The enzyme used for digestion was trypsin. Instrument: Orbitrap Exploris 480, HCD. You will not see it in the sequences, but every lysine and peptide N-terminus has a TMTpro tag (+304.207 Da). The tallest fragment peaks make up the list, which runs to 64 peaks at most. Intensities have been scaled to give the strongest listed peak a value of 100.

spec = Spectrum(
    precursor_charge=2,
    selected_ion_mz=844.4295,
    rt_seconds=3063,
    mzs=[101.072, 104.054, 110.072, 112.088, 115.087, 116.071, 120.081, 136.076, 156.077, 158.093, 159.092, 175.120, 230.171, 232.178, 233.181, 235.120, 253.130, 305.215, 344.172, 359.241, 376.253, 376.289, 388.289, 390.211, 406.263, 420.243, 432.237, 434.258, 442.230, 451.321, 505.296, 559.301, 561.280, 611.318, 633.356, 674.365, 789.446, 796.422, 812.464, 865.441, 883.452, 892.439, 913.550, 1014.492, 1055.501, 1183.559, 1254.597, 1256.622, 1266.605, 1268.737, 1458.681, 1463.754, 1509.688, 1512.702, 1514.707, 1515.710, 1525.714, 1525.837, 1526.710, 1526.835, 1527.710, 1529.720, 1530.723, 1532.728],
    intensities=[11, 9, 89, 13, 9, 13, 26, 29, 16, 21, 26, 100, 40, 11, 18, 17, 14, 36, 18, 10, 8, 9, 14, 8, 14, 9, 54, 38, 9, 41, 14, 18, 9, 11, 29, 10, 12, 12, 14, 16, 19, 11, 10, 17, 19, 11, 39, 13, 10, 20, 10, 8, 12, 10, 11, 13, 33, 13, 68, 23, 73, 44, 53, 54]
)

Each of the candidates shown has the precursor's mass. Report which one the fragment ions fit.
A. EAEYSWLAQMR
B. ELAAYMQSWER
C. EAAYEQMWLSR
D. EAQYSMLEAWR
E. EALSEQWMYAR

It's D: EAQYSMLEAWR.

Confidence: very strong
Annotation: 175.120 y1 | 432.237 y3 | 1254.597 y10 | 434.258 b1 | 305.215 intact tag | 633.356 b3 | 136.076 imm Y | 159.092 imm W | 158.093 y1-NH3 | 1055.501 y8 | 883.452 b5 | 344.172 y2-NH3 | 1014.492 b6 | 865.441 b5-H2O | 505.296 b2 | 406.263 a1 | 112.088 imm R-NH3 | 1256.622 b8 | 796.422 b4 | 892.439 y7 | 101.072 imm Q | 1183.559 y9 | 674.365 y5 | 104.054 imm M | 561.280 y4